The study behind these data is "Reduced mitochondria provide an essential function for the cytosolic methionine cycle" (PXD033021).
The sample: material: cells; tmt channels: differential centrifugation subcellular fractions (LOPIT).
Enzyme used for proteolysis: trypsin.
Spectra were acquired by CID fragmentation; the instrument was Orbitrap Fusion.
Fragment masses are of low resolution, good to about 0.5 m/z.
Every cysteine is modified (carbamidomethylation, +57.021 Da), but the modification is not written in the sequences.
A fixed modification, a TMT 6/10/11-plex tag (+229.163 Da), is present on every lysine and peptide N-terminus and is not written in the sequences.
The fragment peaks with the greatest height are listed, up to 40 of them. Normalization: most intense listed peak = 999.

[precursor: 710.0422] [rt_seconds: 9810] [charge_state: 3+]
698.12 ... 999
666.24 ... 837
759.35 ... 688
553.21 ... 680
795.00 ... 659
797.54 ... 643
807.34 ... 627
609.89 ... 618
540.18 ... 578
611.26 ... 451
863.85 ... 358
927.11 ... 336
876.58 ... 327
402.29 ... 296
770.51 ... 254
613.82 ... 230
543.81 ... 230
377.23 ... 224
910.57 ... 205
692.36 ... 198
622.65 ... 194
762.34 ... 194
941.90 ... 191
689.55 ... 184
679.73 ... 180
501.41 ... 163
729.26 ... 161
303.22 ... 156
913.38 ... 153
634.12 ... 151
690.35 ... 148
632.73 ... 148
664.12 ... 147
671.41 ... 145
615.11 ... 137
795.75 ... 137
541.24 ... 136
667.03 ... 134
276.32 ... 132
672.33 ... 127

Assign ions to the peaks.
ion	m/z
y2	276.32
y3	377.23
y4	540.18
y4 M+1	541.24
b8 2+	553.21
b9 2+	609.89
y5	611.26
y11 2+	632.73
b10 2+	666.24
b11 2+	759.35
b12 2+	795.00
y6	797.54
b13 2+	876.58
y7	910.57
b14 2+	927.11

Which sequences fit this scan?
- CVDPYALGLLWAYTTR	firm

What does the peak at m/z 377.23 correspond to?
m/z 377.23: y3, the last 3 residues (TTR), charge 1+.

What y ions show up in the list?
y2, y3, y4, y5, y6, y7 and y11.